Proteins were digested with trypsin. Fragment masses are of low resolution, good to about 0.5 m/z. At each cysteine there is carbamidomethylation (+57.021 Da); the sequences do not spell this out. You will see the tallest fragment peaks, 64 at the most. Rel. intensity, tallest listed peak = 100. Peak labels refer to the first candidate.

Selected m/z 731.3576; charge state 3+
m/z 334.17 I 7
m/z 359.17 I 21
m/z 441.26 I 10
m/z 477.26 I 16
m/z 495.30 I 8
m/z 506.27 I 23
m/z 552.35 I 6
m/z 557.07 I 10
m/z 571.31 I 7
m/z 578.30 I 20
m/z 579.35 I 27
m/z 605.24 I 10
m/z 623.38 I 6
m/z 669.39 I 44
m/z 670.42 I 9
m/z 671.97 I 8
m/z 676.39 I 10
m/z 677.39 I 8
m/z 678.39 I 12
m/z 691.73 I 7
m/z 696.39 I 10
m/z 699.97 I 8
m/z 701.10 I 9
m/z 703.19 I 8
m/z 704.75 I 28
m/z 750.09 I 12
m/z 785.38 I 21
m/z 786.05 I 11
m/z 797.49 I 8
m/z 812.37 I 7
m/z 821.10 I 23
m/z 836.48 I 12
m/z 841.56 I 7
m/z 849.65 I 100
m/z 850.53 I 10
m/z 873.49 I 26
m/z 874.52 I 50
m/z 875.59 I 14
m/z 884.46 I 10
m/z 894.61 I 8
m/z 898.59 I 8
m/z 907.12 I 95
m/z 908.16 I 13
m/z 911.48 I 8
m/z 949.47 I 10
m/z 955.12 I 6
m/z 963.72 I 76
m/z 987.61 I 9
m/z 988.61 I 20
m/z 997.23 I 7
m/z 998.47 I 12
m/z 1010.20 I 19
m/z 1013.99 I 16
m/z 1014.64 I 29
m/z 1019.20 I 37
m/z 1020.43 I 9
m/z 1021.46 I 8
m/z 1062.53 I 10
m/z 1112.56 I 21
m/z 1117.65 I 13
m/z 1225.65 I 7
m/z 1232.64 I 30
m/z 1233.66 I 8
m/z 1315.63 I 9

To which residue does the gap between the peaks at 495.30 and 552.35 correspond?
A residue mass of 57.02, that of glycine (G), matches the observed gap of 57.05.

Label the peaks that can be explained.
359.17: y3+; 477.26: b4-H2O+; 495.30: b4+; 506.27: y4+; 552.35: b5+; 557.07: y9++; 605.24: b6-H2O+ or y16+++; 623.38: b6+; 669.39: y5+; 670.42: y5+ M+1; 676.39: b7-H2O+ or y18+++; 750.09: y12++; 785.38: y13++; 797.49: y6+; 821.10: y14++; 849.65: y15++; 907.12: y16++; 911.48: y7+; 949.47: b9-H2O+; 963.72: y17++; 998.47: y8+; 1013.99: y18++; 1062.53: b10-H2O+; 1112.56: y9+; 1225.65: y10+

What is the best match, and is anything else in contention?
[+27.9949]-HTLDGAACLLNSNKYFPSR, probable, 85%; else something else, unlikely, 15%

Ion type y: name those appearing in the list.
y3, y4, y5, y6, y7, y8, y9, y10, y12, y13, y14, y15, y16, y17 and y18.

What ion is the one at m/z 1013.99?
Peak m/z 1013.99 -> y18++: the last 18 residues (TLDGAACLLNSNKYFPSR), charge 2+.

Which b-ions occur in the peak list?
b4, b5 and b6.